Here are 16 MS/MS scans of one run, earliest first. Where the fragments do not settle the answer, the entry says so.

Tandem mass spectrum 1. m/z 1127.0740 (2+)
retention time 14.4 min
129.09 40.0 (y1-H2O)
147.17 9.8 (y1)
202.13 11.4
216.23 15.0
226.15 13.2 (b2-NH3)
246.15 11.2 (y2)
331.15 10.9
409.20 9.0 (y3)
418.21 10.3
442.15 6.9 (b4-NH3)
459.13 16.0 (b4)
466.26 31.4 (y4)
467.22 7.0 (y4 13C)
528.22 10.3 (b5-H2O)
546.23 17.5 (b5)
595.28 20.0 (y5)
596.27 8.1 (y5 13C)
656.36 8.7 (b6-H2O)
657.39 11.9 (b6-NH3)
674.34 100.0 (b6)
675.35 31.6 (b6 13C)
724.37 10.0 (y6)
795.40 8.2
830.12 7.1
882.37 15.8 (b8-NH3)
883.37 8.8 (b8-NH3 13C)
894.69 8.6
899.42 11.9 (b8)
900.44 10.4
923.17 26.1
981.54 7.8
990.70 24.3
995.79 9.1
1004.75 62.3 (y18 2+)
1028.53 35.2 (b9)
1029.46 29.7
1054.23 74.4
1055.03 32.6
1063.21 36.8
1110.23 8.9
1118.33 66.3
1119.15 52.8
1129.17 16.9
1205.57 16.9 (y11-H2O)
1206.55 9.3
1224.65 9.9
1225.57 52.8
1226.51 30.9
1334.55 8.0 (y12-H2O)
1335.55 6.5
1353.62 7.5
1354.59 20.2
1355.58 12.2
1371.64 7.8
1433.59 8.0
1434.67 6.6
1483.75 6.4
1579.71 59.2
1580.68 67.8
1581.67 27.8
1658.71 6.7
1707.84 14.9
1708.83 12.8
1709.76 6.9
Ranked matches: {"KNSESKPKEPAFSPEEGYVK as its M+2 isotope": "99%"}
Calculated monoisotopic mass: 2250.1168 Da | Residues the ladder does not order: K1-N2, S3-E4, P7-K8, P10-P14

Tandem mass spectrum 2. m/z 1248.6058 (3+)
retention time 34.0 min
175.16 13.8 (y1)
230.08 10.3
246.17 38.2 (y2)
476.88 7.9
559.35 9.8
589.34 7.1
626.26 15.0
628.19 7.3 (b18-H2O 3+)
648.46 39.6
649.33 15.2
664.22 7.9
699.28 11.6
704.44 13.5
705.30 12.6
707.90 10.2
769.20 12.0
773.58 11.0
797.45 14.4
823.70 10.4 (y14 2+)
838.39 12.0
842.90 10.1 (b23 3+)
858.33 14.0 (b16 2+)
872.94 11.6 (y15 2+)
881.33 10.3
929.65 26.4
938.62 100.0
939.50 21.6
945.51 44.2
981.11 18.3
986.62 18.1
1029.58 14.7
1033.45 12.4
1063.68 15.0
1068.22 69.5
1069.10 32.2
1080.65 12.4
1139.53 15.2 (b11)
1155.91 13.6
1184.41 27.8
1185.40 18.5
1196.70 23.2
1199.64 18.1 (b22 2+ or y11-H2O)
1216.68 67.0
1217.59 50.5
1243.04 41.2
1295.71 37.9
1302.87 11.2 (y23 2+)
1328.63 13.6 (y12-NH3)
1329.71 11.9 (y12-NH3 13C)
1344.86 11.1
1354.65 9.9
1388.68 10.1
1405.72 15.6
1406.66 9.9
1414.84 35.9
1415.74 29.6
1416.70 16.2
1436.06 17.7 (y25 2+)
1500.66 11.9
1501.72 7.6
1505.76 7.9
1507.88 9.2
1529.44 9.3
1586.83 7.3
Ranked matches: {"SGQAETLADHEGRHLLPSVVHYQQQGHSVGYDAR as its M+1 isotope": "20%", "SGQAETLADHEGRHLLPSVVHYQ(+0.98)QQGHSVGYDAR": "5%"}
The extra dalton could be deamidation or an isotope peak.

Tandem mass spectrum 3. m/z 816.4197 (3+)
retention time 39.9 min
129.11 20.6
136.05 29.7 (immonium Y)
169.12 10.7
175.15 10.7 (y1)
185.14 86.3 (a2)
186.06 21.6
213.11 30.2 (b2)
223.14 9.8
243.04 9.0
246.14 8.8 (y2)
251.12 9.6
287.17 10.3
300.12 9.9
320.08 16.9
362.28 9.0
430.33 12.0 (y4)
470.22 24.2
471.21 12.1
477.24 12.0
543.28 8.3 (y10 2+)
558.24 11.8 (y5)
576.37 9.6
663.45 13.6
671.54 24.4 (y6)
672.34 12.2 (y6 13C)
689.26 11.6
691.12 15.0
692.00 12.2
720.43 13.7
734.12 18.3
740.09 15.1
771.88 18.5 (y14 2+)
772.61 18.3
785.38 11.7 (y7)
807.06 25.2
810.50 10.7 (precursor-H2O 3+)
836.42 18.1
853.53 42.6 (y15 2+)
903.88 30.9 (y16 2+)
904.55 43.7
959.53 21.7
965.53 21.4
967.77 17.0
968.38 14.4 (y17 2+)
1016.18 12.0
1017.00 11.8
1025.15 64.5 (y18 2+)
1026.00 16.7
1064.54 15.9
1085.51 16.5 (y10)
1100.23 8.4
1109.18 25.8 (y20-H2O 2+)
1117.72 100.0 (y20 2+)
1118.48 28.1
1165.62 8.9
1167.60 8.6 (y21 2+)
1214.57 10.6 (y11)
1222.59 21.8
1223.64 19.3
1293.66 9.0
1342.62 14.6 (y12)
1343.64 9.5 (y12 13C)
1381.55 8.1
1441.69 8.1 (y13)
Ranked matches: {"LVGQN(+0.98)QTYTVQEGDKNLQAIAR": "40%", "LVGQNQ(+0.98)TYTVQEGDKNLQAIAR": "25%", "LVGQ(+0.98)NQTYTVQEGDKNLQAIAR": "20%", "LVGQNQTYTVQEGDKNLQAIAR as its M+1 isotope": "5%"}

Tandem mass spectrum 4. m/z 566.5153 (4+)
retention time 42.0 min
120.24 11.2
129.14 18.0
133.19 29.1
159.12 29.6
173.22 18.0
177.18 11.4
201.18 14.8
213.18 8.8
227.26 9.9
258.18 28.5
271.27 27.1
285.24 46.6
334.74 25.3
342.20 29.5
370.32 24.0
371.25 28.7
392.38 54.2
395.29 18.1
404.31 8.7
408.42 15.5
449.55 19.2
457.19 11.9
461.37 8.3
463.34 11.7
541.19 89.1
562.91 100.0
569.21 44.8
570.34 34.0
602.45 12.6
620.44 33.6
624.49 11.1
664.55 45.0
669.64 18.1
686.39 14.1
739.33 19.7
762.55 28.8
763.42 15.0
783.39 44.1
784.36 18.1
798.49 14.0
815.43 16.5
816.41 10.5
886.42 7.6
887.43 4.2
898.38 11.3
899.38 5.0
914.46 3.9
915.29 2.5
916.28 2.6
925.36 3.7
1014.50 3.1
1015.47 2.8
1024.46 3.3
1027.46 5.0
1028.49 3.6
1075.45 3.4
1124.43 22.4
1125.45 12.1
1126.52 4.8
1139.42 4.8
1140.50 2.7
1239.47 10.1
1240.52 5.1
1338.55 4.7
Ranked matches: no peptide assigned

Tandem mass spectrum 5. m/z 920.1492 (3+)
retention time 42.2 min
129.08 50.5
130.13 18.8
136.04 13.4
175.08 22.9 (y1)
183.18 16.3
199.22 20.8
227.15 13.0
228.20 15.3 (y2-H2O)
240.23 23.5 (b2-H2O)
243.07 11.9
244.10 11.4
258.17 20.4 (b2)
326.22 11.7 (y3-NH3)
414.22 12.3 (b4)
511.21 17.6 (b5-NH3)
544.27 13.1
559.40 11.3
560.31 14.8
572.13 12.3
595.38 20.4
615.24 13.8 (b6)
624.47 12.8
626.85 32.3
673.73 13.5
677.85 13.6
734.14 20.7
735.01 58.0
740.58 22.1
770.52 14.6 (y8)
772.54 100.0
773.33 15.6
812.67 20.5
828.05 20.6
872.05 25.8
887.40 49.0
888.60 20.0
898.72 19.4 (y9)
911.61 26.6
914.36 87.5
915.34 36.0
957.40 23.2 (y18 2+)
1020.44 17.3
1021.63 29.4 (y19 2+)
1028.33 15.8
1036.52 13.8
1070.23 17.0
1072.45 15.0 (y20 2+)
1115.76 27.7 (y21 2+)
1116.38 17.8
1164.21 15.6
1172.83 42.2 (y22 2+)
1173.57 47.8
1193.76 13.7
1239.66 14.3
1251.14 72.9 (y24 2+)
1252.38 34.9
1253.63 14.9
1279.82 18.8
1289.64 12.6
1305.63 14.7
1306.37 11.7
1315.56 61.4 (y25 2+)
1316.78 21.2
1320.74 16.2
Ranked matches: {"KEGVNSTESGLQFRVINQGEGAIPAR as its M+1 isotope": "70%", "KEGVNSTESGLQFRVIN(+0.98)QGEGAIPAR": "15%"}
The extra dalton could be deamidation or an isotope peak.

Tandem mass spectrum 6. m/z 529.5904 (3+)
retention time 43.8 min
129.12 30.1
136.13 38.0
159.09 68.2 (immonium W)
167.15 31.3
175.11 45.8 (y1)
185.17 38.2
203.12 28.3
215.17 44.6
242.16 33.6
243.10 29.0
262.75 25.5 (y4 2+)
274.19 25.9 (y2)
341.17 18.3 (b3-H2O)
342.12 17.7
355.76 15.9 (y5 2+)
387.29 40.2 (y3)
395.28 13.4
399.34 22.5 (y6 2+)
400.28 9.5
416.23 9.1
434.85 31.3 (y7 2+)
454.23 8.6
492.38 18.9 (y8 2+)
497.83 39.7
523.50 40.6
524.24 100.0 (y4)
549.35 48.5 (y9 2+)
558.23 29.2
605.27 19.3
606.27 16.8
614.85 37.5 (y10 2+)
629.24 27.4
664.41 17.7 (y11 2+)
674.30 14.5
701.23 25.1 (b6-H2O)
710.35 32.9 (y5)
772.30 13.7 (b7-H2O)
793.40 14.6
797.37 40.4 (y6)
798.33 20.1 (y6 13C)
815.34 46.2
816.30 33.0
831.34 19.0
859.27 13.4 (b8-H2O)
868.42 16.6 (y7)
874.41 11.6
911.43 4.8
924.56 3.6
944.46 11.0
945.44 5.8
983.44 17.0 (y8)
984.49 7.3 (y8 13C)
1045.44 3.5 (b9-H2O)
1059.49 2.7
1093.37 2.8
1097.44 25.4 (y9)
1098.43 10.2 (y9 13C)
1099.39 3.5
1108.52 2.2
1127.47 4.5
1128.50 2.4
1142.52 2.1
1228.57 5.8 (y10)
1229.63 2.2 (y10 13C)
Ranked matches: {"QMVMNDASWHLVR": "99%"}
Calculated monoisotopic mass: 1585.7494 Da | Mass error: +0.0 ppm | Residues the ladder does not order: Q1-M2

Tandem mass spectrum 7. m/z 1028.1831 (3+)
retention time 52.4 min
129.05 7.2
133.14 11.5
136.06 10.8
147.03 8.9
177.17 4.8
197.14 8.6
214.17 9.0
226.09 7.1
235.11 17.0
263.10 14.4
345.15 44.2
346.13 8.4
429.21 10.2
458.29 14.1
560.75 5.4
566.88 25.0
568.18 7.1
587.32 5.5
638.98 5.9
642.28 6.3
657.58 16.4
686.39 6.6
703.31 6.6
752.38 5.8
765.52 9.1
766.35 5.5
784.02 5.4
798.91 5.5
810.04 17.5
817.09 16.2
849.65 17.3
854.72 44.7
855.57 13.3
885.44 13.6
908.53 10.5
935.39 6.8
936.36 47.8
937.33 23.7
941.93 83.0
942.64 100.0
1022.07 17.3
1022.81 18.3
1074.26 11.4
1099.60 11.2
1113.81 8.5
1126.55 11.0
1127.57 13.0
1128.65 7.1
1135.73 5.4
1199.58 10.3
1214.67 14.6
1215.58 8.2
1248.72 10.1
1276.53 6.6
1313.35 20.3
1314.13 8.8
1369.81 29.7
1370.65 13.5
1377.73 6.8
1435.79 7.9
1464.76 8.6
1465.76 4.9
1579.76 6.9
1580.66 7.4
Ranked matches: no peptide assigned

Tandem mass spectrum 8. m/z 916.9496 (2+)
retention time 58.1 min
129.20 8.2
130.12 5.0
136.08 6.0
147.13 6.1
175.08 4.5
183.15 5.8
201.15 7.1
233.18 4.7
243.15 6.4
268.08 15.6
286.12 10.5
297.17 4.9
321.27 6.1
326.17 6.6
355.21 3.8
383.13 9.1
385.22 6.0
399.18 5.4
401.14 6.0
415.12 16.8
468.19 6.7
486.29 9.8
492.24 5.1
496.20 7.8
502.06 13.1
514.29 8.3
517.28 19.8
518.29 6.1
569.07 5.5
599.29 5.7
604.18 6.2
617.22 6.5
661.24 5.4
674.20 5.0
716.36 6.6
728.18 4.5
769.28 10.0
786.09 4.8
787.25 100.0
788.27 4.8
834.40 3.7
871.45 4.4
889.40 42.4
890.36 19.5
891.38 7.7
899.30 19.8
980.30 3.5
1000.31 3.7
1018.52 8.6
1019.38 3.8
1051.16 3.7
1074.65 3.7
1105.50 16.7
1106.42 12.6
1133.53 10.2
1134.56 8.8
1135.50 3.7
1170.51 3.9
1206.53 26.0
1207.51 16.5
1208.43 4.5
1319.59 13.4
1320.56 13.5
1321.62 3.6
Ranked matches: no reliable match

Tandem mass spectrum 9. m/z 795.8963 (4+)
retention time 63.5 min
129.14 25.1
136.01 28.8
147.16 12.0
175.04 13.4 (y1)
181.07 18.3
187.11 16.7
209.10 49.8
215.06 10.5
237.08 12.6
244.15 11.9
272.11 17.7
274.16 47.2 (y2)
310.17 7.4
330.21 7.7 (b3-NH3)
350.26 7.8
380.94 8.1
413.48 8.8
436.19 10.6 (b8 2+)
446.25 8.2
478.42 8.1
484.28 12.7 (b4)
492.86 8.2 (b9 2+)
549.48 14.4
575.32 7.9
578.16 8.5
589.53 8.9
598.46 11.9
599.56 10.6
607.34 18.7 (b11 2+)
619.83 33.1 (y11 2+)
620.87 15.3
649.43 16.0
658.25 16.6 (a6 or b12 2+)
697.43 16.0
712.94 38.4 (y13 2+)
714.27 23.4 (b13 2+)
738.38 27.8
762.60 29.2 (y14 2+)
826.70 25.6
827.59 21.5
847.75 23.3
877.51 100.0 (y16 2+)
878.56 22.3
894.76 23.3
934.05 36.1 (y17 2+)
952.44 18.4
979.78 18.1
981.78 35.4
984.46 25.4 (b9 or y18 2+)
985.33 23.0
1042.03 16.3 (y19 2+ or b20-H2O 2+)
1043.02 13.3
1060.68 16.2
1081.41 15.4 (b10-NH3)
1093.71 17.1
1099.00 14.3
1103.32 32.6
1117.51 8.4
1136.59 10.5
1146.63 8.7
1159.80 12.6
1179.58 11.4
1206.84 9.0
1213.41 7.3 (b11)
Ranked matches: {"KFAHSN(+0.98)GQLNDTLTEVADGTLRDLGHDVR": "75%", "KFAHSNGQLN(+0.98)DTLTEVADGTLRDLGHDVR": "10%", "KFAHSNGQ(+0.98)LNDTLTEVADGTLRDLGHDVR": "5%"}
The doubt is over which residue is modified.

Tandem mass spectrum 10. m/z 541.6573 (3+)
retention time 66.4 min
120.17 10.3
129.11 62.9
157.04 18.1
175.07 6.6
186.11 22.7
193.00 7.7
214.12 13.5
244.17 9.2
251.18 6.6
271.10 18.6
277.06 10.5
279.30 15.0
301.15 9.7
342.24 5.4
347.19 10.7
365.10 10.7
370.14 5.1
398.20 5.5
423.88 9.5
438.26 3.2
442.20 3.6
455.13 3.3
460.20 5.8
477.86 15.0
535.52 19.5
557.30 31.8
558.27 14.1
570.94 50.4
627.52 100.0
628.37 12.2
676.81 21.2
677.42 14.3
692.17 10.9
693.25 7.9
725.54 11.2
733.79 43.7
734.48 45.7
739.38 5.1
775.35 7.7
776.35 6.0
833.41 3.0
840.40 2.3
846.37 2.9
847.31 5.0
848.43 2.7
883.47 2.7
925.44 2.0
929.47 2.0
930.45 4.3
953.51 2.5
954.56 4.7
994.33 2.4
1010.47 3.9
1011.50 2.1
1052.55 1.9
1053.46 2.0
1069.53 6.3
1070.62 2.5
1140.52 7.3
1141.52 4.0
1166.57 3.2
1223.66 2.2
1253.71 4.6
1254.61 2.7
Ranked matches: unknown

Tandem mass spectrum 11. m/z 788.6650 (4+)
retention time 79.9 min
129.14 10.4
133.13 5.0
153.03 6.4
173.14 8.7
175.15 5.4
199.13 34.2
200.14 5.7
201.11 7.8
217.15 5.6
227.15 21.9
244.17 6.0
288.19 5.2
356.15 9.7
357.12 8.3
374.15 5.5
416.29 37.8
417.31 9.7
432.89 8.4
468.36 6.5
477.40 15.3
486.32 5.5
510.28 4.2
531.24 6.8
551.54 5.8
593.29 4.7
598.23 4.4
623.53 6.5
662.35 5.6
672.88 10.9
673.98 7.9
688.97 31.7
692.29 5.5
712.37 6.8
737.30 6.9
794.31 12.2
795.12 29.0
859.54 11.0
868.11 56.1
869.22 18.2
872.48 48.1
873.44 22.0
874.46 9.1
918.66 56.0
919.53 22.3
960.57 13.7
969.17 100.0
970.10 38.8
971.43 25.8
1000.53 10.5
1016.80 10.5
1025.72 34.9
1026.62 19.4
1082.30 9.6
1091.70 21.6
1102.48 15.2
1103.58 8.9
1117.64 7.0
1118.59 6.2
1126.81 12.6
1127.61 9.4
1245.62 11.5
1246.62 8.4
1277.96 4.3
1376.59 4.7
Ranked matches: no peptide assigned

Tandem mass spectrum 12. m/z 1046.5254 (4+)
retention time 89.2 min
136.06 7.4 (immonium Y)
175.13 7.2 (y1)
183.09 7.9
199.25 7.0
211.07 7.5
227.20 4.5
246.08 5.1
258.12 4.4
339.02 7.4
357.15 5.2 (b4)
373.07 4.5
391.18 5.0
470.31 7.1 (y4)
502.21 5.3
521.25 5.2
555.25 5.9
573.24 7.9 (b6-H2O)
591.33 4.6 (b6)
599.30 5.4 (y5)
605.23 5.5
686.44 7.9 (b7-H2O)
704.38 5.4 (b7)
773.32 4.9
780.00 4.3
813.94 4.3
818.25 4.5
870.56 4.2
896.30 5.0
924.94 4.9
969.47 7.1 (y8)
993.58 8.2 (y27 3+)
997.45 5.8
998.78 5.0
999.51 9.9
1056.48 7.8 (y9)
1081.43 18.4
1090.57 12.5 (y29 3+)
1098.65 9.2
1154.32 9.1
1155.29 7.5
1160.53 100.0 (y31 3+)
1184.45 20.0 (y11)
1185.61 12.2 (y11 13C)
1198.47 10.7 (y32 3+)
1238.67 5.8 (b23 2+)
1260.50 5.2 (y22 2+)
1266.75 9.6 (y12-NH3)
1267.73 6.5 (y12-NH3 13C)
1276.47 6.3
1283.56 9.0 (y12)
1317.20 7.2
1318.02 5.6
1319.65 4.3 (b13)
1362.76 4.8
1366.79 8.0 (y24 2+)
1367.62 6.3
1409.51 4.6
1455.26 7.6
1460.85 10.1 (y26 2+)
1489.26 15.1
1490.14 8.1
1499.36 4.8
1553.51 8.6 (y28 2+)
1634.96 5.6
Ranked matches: {"VGLSFSLPIYQGGMVNSQVK(+43.01)QAQYNFVGASEQLESAHR": "55%"}

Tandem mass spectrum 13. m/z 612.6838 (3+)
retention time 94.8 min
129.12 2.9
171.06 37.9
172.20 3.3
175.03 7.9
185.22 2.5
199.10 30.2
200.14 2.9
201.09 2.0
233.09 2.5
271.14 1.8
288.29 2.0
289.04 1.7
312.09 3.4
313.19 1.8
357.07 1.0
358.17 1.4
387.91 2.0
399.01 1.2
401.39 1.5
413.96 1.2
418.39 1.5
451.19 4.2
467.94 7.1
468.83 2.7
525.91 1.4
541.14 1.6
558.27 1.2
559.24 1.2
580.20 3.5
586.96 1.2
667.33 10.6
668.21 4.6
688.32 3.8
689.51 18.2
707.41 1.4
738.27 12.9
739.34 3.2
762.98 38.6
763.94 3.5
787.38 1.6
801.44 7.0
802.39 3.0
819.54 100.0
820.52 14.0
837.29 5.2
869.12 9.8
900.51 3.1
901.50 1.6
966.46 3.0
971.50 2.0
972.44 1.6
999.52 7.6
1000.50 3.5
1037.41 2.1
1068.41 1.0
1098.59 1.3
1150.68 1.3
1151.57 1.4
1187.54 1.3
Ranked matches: no confident match

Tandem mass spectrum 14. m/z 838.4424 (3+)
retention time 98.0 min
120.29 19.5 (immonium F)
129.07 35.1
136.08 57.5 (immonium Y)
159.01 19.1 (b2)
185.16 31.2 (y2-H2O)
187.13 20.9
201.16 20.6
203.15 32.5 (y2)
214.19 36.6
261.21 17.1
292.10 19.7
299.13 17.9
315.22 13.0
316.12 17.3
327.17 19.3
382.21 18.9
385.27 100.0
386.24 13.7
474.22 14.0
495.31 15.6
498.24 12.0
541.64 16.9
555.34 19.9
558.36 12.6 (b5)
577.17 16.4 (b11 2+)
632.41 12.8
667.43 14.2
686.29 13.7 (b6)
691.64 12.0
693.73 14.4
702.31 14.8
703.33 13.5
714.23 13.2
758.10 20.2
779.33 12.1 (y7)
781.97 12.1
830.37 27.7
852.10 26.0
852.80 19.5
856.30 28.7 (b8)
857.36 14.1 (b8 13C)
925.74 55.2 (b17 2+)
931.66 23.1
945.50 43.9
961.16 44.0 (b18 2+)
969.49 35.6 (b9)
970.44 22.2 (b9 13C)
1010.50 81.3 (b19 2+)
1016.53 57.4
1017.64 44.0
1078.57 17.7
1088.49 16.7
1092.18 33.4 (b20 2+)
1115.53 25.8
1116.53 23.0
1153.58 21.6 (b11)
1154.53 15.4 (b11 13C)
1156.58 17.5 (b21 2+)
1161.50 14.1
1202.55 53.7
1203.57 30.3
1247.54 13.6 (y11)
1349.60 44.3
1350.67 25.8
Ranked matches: {"ASVYHQAVILALSPFHN(+0.98)AVYQAL": "95%"}
Calculated monoisotopic mass: 2512.3114 Da | Mass error: -2.4 ppm | Residues the ladder does not order: A1-S2, V3-H5, A7-V8, L10-A11, S13-H16, A22-L23

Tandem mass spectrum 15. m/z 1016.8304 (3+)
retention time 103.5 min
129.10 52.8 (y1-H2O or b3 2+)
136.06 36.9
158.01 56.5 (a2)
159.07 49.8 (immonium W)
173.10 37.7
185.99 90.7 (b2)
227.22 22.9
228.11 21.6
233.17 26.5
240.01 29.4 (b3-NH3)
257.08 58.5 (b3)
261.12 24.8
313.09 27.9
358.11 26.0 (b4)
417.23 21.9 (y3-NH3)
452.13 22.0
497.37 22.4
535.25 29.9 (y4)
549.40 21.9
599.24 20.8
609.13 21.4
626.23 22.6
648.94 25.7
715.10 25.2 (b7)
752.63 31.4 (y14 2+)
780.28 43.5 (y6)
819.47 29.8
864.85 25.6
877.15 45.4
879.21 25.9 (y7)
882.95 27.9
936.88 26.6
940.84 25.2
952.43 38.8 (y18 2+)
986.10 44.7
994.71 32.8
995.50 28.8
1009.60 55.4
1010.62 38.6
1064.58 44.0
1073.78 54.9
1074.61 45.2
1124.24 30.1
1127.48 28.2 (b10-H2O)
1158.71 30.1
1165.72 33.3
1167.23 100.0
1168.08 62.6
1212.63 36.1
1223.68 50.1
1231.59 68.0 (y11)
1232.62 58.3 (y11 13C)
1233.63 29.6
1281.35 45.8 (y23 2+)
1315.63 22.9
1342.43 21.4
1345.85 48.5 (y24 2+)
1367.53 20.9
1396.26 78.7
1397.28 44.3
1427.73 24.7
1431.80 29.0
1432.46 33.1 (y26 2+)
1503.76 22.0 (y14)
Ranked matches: {"NAATEDLWES(+27.99)LESASGKPIAAVMNTWTK": "75%", "NAATEDLWESLES(+27.99)ASGKPIAAVMNTWTK": "10%"}
The doubt is over which residue is modified.

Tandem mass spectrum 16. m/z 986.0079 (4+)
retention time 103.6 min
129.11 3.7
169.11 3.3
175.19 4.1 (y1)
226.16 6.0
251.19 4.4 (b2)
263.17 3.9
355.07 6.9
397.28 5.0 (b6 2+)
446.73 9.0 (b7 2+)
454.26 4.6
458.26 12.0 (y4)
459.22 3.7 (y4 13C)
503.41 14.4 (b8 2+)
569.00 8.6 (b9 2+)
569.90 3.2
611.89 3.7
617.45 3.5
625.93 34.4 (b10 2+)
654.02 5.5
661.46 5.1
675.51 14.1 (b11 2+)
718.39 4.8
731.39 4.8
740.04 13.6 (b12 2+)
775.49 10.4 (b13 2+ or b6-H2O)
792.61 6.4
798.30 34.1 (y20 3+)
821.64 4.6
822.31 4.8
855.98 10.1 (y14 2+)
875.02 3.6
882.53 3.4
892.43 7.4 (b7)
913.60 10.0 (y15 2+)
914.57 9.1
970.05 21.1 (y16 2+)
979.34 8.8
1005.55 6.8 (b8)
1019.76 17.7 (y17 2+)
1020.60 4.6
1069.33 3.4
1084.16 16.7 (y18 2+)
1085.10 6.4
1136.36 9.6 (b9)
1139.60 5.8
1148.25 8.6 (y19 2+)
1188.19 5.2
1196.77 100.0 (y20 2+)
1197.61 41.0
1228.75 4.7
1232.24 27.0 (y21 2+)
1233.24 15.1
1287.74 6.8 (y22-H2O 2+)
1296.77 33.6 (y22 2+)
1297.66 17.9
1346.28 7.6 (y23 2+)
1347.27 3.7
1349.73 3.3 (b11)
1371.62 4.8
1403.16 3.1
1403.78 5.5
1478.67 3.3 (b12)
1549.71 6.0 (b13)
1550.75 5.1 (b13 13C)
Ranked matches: {"LHK(+43.01)AHYVLMNVEAPQEVIDELETTFRFNDAVIR": "85%"}
Calculated monoisotopic mass: 3939.9942 Da | Mass error: +2.1 ppm | Residues the ladder does not order: L1-H2, K3-Y6, E20-D29, A30-I32

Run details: Digestion: trypsin. Instrument: Orbitrap Fusion; fragmentation: HCD. Fragments were measured at unit resolution, so match them within 0.5 m/z.